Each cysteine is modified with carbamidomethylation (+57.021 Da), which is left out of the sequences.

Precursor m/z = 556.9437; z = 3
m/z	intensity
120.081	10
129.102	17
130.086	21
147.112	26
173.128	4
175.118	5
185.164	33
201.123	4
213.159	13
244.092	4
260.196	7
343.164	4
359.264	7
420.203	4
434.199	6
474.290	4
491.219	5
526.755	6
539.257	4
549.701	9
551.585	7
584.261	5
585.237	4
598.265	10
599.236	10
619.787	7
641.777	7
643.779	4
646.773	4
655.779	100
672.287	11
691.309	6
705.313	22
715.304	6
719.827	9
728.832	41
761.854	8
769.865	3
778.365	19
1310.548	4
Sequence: IVLGGPYENVDDVLK + a calcium ion in place of two protons (+37.947 Da) (site open)
P(correct): 90%
Observed mass: 1667.809 Da
Explained peaks:
728.832 → y13^2+
185.164 → a2
147.112 → y1
130.086 → y1-17
778.365 → y14^2+
129.102 → y1-18
213.159 → b2
672.287 → y12^2+
719.827 → y13-18^2+
260.196 → y2
359.264 → y3
1310.548 → b12
474.290 → y4
643.779 → y11^2+

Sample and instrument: Conditions of this sample: organism: Synechococcus; treatment: cyanophage infection. Proteolysis: trypsin. Which instrument and fragmentation? Q Exactive and HCD.